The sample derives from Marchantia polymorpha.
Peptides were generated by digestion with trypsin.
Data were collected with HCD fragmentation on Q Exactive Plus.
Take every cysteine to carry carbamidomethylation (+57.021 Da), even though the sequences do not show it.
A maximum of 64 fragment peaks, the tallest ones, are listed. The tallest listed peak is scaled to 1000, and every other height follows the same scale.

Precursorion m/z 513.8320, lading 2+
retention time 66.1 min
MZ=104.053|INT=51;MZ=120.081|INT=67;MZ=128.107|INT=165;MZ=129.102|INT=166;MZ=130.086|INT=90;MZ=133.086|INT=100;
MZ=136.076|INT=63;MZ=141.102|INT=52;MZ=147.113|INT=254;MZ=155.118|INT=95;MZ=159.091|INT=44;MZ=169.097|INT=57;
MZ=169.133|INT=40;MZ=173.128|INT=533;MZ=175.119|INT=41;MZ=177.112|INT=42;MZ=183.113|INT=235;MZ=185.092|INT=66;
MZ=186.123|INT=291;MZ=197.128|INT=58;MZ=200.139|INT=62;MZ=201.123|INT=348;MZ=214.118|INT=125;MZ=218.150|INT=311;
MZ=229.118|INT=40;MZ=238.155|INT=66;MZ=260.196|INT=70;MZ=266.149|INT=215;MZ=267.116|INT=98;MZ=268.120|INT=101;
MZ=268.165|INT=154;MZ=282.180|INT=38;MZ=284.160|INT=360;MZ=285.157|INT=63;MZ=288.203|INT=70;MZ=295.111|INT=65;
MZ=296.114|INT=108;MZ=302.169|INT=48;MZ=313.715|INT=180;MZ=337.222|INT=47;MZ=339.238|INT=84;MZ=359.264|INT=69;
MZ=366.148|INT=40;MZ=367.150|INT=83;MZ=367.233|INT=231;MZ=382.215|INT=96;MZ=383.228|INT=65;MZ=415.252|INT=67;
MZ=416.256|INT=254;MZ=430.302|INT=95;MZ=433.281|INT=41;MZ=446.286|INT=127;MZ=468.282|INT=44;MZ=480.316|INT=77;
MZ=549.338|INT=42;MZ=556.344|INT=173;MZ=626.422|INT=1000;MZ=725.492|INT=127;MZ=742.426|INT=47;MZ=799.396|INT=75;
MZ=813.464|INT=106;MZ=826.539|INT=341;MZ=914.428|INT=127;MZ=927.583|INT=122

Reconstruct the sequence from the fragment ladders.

Precursor m/z = 513.8320, charge = 2+, neutral mass = 1025.649 Da.

Starting from water plus a proton (19.018), the y series reads from the C-terminus:
y1 147.113: +128.095 = K
y2 260.196: +113.083 = L/I
y3 359.264: +99.068 = V
y4 430.302: +71.038 = A
y6 626.422: +196.120 = maybe P + V; order not shown
y7 725.492: +99.070 = V
y8 826.539: +101.047 = T
y9 927.583: +101.044 = T
Remaining mass between the last y ion and MH+: 99.07 = V

b series, N-terminal residue first, counted from a proton (1.007):
b2 201.123: +200.116 = maybe L/I + S, or T + V; order not shown
b3 302.169: +101.046 = T

These singly charged ions give only part of the sequence: VTTV<196.120>AVLK. Any L could be I.

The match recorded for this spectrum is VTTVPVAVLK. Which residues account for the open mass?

The gap of 196.120 is PV, calculated 196.121.
Whole peptide: calculated 1025.648 Da, measured 1025.649.

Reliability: almost certain, 99%
Peaks accounted for:
* 129.102 = y1-H2O
* 130.086 = y1-NH3
* 147.113 = y1
* 169.133 = internal-VP-CO
* 173.128 = a2
* 183.113 = b2-H2O
* 197.128 = internal-VP
* 201.123 = b2
* 260.196 = y2
* 268.165 = internal-PVA
* 284.160 = b3-H2O
* 302.169 = b3
* 313.715 = y6++
* 359.264 = y3
* 367.233 = internal-VPVA
* 383.228 = b4-H2O
* 430.302 = y4
* 480.316 = internal-PVAVL
* 626.422 = y6
* 725.492 = y7
* 826.539 = y8
* 927.583 = y9